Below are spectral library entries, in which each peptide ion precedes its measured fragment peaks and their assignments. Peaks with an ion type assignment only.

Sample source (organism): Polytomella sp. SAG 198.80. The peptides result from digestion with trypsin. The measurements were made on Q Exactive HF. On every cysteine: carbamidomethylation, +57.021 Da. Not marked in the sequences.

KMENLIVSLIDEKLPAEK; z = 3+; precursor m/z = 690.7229
129.10 = 21 = y1-H2O+ | 147.11 = 9 = y1+ | 201.12 = 7 = internal SL | 357.18 = 7 = internal ENL | 375.13 = 7 = internal MEN | 444.24 = 85 = y4+
465.24 = 7 = y8++ | 488.22 = 9 = internal MENL | 557.33 = 26 = y5+ | 616.31 = 59 = b5+ | 685.43 = 12 = y6+ | 701.40 = 12 = a6+
729.39 = 73 = b6+ | 814.47 = 20 = y7+ | 828.45 = 35 = b7+ | 897.48 = 63 = b8-H2O+ | 915.50 = 21 = b8+ | 929.49 = 100 = y8+
1028.58 = 18 = b9+ | 1042.57 = 86 = y9+ | 1242.67 = 45 = y11+
Match probability: 99%

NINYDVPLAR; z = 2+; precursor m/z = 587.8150
175.12 = 5 = y1+ | 200.14 = 15 = a2+ | 228.13 = 5 = b2+ | 439.27 = 7 = y4-NH3+ | 456.29 = 20 = y4+ | 555.36 = 47 = y5+
670.39 = 23 = y6+ | 833.46 = 24 = y7+ | 947.49 = 100 = y8+
Match probability: 99%

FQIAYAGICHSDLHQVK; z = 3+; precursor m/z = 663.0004
120.08 = 43 = F immonium | 136.08 = 31 = Y immonium | 276.13 = 52 = b2+ | 562.27 = 27 = y9++ | 647.32 = 33 = y11++ | 682.84 = 56 = y12++
764.37 = 72 = y13++ | 799.89 = 61 = y14++ | 826.44 = 60 = y7+ | 856.42 = 29 = y15++ | 963.49 = 56 = y8+ | 1123.53 = 100 = y9+
1293.63 = 67 = y11+
Match probability: 99%